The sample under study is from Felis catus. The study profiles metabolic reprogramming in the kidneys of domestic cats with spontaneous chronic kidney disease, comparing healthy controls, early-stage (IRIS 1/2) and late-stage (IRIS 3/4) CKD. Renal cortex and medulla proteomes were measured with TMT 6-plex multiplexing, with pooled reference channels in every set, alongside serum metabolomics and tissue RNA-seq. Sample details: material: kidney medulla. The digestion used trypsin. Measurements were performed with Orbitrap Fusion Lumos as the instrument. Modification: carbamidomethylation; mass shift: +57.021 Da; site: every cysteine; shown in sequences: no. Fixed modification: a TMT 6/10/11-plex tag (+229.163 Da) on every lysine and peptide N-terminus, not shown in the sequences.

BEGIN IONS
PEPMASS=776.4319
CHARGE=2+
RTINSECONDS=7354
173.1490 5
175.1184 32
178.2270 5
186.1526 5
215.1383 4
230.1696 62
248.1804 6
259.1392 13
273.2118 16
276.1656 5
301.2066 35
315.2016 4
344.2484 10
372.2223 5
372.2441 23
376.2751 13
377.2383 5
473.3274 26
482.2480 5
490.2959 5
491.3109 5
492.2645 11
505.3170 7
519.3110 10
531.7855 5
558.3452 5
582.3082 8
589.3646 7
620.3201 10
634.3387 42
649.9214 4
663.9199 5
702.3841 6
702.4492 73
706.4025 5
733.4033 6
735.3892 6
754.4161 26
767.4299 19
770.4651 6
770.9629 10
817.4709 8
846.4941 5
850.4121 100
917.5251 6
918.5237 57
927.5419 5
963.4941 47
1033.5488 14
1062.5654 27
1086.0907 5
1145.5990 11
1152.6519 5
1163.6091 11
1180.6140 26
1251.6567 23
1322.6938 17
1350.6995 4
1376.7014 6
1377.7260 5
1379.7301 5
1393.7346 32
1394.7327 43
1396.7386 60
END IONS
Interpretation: AAFDTDIVTLTR
Chance of being right: 99%
Molecular formula: C66[13C]4H115N16[15N]O22; Calculated mass: 1550.8507 Da; Precursor mass error: -0.9 ppm; Bonds covered: 11 of 11; Species: Felis catus; Observed mass: 1550.849 Da
Identified fragments: y1 at 175.12, internal TL at 215.14, whole tag at 230.17, y2-NH3 at 259.14, a1 at 273.21, y2 at 276.17, b1 at 301.21, a2 at 344.25, y3-NH3 at 372.22, b2 at 372.24, y4 at 490.30, a3 at 491.31, b3 at 519.31, y5 at 589.36, b4 at 634.34, y6 at 702.45, b5 at 735.39, p-H2O 2+ at 767.43, y7 at 817.47, b6 at 850.41, y8 at 918.52, b7 at 963.49, y9 at 1033.55, b8 at 1062.57, b9-H2O at 1145.60, b9 at 1163.61, y10 at 1180.61, y11 at 1251.66
Likely co-fragmented peptide: FDQLLAEEK [z=2] - y1 at 376.28, b2 at 492.26, y2 at 505.32, b3 at 620.32, b4 at 733.40, b5 at 846.49, b6 at 917.53